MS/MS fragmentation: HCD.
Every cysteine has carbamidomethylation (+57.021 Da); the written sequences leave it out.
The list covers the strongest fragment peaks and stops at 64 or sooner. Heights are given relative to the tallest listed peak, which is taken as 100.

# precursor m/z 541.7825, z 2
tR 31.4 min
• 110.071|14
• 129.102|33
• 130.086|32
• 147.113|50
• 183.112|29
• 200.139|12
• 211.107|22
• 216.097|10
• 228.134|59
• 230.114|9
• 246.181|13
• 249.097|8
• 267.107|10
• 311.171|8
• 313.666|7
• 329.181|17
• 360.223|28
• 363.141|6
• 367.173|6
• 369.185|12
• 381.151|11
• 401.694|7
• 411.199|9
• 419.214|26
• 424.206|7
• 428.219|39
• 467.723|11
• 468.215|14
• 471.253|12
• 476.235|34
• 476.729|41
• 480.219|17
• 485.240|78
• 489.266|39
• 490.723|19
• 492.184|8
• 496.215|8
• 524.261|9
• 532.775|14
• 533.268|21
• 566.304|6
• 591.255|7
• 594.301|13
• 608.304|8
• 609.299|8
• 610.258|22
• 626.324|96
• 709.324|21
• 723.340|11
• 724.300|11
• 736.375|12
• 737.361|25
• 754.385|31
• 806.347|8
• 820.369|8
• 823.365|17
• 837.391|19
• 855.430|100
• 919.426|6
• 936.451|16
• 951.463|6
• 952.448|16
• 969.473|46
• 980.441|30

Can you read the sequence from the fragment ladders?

Precursor (2+) at m/z 541.7825: neutral mass 1081.550 Da.

y ladder from the C-terminus, baseline water + proton = 19.018:
y1 147.113: +128.095 = K
y2 246.181: +99.068 = V
y3 360.223: +114.042 = N
y4 489.266: +129.043 = E
y5 626.324: +137.058 = H
y6 754.385: +128.061 = Q
y7 855.430: +101.045 = T
y8 969.473: +114.043 = N
MH+ exceeds the last y ion by 113.08, corresponding to L/I

b ions read from the N-terminal end; the starting point is a proton (1.007):
b2 228.134: +227.127 = a gap (could be A + R, or L/I + N, or Q + V, in either order)
b3 329.181: +101.047 = T
b5 594.301: +265.120 = a gap (could be H + Q, in either order)
b6 723.340: +129.039 = E
b7 837.391: +114.051 = N
b8 936.451: +99.060 = V
Remainder from the last b ion to MH+ minus water: 128.10 = K

Spectrum assigned to INTQHENVK (calc. 1081.552 Da). The mass differences alone cannot distinguish L from I.

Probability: 0.99
Peak annotations: 110.071 is H immonium, 129.102 is y1-H2O, 130.086 is y1-NH3, 147.113 is y1, 200.139 is a2, 211.107 is b2-NH3, 216.097 is internal-NT, 228.134 is b2, 230.114 is internal-TQ, 246.181 is y2, 249.097 is internal-HE-H2O, 267.107 is internal-HE, 311.171 is b3-H2O, 313.666 is y5(2+), 329.181 is b3, 360.223 is y3, 363.141 is internal-HEN-H2O, 367.173 is internal-TQH, 369.185 is y6-NH3(2+), 381.151 is internal-HEN, 419.214 is y7-H2O(2+), 428.219 is y7(2+), 471.253 is y4-H2O, 476.235 is y8-H2O(2+), 476.729 is y8-NH3(2+), 480.219 is internal-HENV, 485.240 is y8(2+), 489.266 is y4, 496.215 is internal-TQHE, 532.775 is precursor-H2O(2+), 533.268 is precursor-NH3(2+), 566.304 is a5, 594.301 is b5, 609.299 is y5-NH3, 626.324 is y5, 723.340 is b6, 736.375 is y6-H2O, 737.361 is y6-NH3, 754.385 is y6, 837.391 is b7, 855.430 is y7, 919.426 is b8-NH3, 936.451 is b8, 951.463 is y8-H2O, 952.448 is y8-NH3, 969.473 is y8